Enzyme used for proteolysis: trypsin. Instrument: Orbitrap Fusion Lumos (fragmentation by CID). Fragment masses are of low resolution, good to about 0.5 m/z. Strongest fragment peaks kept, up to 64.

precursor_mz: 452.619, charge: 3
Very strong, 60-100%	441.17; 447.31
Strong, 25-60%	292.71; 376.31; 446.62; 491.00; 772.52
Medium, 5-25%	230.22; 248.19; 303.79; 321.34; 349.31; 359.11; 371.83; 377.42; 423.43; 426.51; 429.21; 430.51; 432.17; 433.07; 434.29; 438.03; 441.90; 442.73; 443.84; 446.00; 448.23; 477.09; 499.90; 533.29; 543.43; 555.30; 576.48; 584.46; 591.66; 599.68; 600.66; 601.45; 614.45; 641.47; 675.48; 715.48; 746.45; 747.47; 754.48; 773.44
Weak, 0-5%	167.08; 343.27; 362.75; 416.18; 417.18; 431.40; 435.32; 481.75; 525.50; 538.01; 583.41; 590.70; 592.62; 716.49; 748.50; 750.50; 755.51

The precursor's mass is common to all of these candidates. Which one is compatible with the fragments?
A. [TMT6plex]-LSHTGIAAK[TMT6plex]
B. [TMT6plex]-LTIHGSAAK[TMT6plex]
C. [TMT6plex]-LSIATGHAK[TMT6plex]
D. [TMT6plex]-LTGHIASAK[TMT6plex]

C. The matched b and y ions number 6 for A, 5 for B, 14 for C and 5 for D.

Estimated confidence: very strong
Peak labels:
* 376.31 = y1 +K[TMT6plex]
* 447.31 = y2 +A
* 584.46 = y3 +H
* 292.71 = y3++
* 641.47 = y4 +G
* 321.34 = y4++
* 371.83 = y5++ +T
* 248.19 = y5+++
* 343.27 = b1 +[TMT6plex]-L
* 543.43 = b3 +SI
* 614.45 = b4 +A
* 715.48 = b5 +T
* 772.52 = b6 +G
* 491.00 = b8++ +HA
* 349.31 = b5-H2O++
* 754.48 = b6-H2O
* 446.62 = prec-H2O+++
* 377.42 = y1 M+1
* 448.23 = y2 M+1
* 716.49 = b5 M+1
* 755.51 = b6-H2O M+1
* 773.44 = b6 M+1